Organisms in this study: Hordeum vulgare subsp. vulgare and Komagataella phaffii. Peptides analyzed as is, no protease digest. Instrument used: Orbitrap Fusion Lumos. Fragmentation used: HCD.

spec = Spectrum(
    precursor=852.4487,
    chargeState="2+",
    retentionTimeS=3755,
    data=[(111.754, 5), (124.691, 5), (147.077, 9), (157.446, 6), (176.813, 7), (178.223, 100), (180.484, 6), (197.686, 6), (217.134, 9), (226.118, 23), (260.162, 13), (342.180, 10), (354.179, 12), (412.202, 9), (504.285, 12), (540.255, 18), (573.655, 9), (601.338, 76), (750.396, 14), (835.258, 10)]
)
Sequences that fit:
1) PQWQPLPQQPPFLQ (prob. 99%)
Elemental formula: C82H118N20O20
Monoisotopic mass: 1702.8831 Da
Bonds covered: 8 of 13
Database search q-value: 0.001
Protein's organism: Hordeum vulgare
Precursor neutral mass: 1702.883 Da
Fragment assignments: 147.08: y1+ | 226.12: b2+ | 260.16: y2+ | 342.18: int(PPF) | 354.18: int(PQQ) | 412.20: b3+ | 504.29: y4+ | 540.26: b4+ | 601.34: y5+ | 750.40: b6+